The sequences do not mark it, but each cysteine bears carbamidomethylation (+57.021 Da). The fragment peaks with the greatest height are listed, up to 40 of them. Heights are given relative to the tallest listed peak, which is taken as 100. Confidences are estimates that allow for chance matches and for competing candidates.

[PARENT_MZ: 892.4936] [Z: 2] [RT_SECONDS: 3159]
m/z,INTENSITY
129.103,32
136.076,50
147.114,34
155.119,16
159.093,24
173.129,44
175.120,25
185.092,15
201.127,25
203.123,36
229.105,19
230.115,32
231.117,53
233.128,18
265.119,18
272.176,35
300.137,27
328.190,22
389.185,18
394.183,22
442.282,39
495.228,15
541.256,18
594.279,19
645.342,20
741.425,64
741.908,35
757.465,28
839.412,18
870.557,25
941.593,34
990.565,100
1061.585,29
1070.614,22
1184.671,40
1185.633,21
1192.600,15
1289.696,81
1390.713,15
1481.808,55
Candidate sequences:
#1 SSQPSLNEAIQNLAAIK, probability 85%
Modified residues: none; Theoretical neutral mass: 1782.9476 Da; Intensity explained: 27%; Bond coverage: 7 of 16; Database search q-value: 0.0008; Organism: Homo sapiens; Precursor neutral mass: 1782.973 Da
Interpreted peaks:
m/z 741.43: y14^2
m/z 1481.81: y14
m/z 1184.67: y11
m/z 941.59: y9
m/z 147.11: y1
m/z 129.10: y1-18
m/z 757.47: y7
m/z 870.56: y8
m/z 1070.61: y10

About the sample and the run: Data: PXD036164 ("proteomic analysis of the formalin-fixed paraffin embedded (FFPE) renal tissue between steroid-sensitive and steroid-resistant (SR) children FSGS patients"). Source organism: Homo sapiens. Sample conditions: material: kidney biopsy, formalin-fixed paraffin-embedded; clinical group: focal segmental glomerulosclerosis (children). Proteins were subjected to digestion with trypsin. Peptides were fragmented with HCD and the spectra were recorded on Q Exactive HF.